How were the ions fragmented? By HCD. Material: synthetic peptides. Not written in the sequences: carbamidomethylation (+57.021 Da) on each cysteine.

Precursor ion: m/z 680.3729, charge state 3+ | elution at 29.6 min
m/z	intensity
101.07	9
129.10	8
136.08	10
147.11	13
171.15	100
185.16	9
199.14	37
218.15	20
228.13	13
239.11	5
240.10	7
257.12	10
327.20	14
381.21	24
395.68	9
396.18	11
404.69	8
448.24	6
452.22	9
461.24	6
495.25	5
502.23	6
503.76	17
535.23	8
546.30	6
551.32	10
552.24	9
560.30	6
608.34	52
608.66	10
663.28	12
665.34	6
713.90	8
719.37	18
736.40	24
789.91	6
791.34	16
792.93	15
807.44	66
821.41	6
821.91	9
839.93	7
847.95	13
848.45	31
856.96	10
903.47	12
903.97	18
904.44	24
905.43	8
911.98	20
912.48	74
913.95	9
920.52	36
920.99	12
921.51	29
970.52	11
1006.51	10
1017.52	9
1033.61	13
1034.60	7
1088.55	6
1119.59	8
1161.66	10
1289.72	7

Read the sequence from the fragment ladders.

Charge 3+ and m/z 680.3729 put the neutral mass of the precursor at 2038.097 Da.

With water plus a proton (19.018) as the starting point, the y ladder from the C-terminus reads:
y1 147.11: +128.09 = K
y2 218.15: +71.04 = A
y3 381.21: +163.06 = Y
y5 551.32: +170.11 = possibly A + V, or G + L/I (order not shown)
y6 608.34: +57.02 = G
y7 736.40: +128.06 = Q
y8 807.44: +71.04 = A
y9 920.52: +113.08 = L/I
y10 1033.61: +113.09 = L/I
y11 1161.66: +128.05 = Q
y12 1289.72: +128.06 = Q
Whole peptide (MH+) minus the last y ion: 749.38 = a gap of unknown composition

Start at 1.007 (a proton) and follow the b series from the N-terminus:
b2 199.14: +198.13 = a gap consistent with V + V
b3 327.20: +128.06 = Q
b(n) 1006.51: +679.31 = a gap of unknown composition
b(n) 1119.59: +113.08 = L/I

From b 327.20, y 1289.72 and the neutral mass: 423.19 = a gap of unknown composition

These steps get as far as [gap 198.13]Q[gap 423.19]QQLLAQG[gap 170.11]YAK, leaving the gaps open. Read L as L or I.

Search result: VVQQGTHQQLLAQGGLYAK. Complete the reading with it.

198.13 Da is VV, whose residues add up to 198.137.
423.19 Da is QGTH, whose residues add up to 423.187.
170.11 Da is GL, whose residues add up to 170.106.
Calculated mass 2038.096 Da; observed 2038.097 Da.

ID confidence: 0.99
Peak identities: 171.15 a2 | 912.48 y17-NH3 2+ | 807.44 y8 | 608.34 y6 | 199.14 b2 | 920.52 y9 | 848.45 y16-NH3 2+ | 736.40 y7 | 381.21 y3 | 911.98 y17-H2O 2+ | 218.15 y2 | 719.37 y7-NH3 | 503.76 b9 2+ | 792.93 y15 2+ | 327.20 b3 | 847.95 y16-H2O 2+ | 228.13 internal VQ | 1033.61 y10 | 147.11 y1 | 920.99 y17 2+ | 970.52 y18 2+ | 1006.51 b9 | 257.12 internal QQ | 856.96 y16 2+ | 136.08 immonium Y | 1161.66 y11 | 551.32 y5 | 101.07 immonium Q | 1119.59 b10 | 713.90 y13 2+ | 129.10 y1-H2O | 1289.72 y12 | 560.30 b10 2+ | 239.11 internal TH | 495.25 b5-NH3